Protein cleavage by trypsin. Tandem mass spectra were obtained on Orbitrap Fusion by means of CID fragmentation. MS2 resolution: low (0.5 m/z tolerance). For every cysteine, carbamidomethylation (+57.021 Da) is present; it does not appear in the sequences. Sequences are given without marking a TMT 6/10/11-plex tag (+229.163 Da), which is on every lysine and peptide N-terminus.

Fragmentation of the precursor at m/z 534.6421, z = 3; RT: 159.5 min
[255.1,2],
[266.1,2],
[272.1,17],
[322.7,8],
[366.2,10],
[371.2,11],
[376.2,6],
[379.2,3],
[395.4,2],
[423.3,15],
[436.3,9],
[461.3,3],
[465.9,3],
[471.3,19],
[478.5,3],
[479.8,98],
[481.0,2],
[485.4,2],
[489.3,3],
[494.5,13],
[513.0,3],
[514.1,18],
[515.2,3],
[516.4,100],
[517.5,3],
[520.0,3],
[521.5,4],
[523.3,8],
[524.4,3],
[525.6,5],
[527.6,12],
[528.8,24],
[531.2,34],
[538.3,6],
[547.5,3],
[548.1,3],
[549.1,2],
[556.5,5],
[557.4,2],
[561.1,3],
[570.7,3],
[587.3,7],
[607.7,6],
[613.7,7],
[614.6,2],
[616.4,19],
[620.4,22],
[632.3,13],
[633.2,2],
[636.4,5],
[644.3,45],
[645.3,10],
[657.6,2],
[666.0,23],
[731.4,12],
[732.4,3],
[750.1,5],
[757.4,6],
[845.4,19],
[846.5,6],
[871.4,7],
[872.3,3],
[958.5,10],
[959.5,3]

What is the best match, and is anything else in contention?
LSMAVNLLCVPR
Estimated confidence: 0.99

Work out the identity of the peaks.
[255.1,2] [y2-NH3],
[266.1,2] [y4^2],
[272.1,17] [y2],
[322.7,8] [y5^2],
[366.2,10] [b5^2],
[371.2,11] [y3],
[376.2,6] [?],
[379.2,3] [y6^2],
[395.4,2] [?],
[423.3,15] [b6^2],
[436.3,9] [y7^2],
[461.3,3] [?],
[465.9,3] [?],
[471.3,19] [?],
[478.5,3] [?],
[479.8,98] [b7^2],
[481.0,2] [?],
[485.4,2] [?],
[489.3,3] [?],
[494.5,13] [?],
[513.0,3] [?],
[514.1,18] [y4-NH3],
[515.2,3] [y4-NH3 isotope],
[516.4,100] [?],
[517.5,3] [?],
[520.0,3] [?],
[521.5,4] [?],
[523.3,8] [?],
[524.4,3] [?],
[525.6,5] [?],
[527.6,12] [?],
[528.8,24] [precursor-H2O^3],
[531.2,34] [y4],
[538.3,6] [?],
[547.5,3] [?],
[548.1,3] [?],
[549.1,2] [?],
[556.5,5] [?],
[557.4,2] [?],
[561.1,3] [?],
[570.7,3] [?],
[587.3,7] [?],
[607.7,6] [?],
[613.7,7] [?],
[614.6,2] [?],
[616.4,19] [b9^2],
[620.4,22] [?],
[632.3,13] [b4],
[633.2,2] [b4 isotope],
[636.4,5] [?],
[644.3,45] [y5],
[645.3,10] [y5 isotope],
[657.6,2] [?],
[666.0,23] [b10^2],
[731.4,12] [b5],
[732.4,3] [b5 isotope],
[750.1,5] [?],
[757.4,6] [y6],
[845.4,19] [b6],
[846.5,6] [b6 isotope],
[871.4,7] [y7],
[872.3,3] [y7 isotope],
[958.5,10] [b7],
[959.5,3] [b7 isotope]

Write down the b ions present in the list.
b4, b5, b6, b7, b9 and b10.

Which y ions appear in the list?
y2, y3, y4, y5, y6 and y7.

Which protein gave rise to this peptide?
Ras-interacting protein 1 (RASIP1, Q5U651), residues 832 to 843.